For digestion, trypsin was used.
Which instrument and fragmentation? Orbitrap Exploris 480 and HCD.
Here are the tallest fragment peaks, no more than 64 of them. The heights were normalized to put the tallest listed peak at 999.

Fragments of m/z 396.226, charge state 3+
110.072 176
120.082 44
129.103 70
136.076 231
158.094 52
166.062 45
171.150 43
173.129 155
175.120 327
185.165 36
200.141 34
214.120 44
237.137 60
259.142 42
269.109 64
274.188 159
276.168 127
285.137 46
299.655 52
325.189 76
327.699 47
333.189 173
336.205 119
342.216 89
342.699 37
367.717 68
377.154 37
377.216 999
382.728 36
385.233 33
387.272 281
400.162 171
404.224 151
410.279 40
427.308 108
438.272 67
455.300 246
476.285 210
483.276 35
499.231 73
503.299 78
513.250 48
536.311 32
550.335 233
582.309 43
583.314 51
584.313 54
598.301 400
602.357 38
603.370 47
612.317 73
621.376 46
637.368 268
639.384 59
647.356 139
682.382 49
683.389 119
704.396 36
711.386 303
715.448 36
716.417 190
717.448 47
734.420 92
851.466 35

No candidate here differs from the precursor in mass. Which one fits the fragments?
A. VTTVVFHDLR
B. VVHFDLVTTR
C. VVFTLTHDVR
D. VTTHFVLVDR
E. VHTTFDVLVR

VVHFDLVTTR (B). Matched b and y ion counts: 1 for A, 11 for B, 2 for C, 1 for D and 4 for E.

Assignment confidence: very high
Explained peaks:
ion	m/z
H immonium	110.072
F immonium	120.082
y(1)-NH3	158.094
a(2)	171.150
y(1)	175.120
VH internal	237.137
y(2)-NH3	259.142
y(2)	276.168
HF internal	285.137
b(5)²⁺	299.655
b(3)	336.205
y(3)	377.216
HFD internal	400.162
y(4)	476.285
b(4)	483.276
VHFD internal	499.231
HFDL internal	513.250
b(5)	598.301
a(6)	683.389
y(6)	704.396
b(6)	711.386
y(7)	851.466
Apparently also in the isolation window: KVNIPSYLVR (3+), giving y(2) 274.188, b(3) 342.216, y(3) 387.272, b(4) 455.300, y(4) 550.335, y(5) 637.368, b(6) 639.384, y(6) 734.420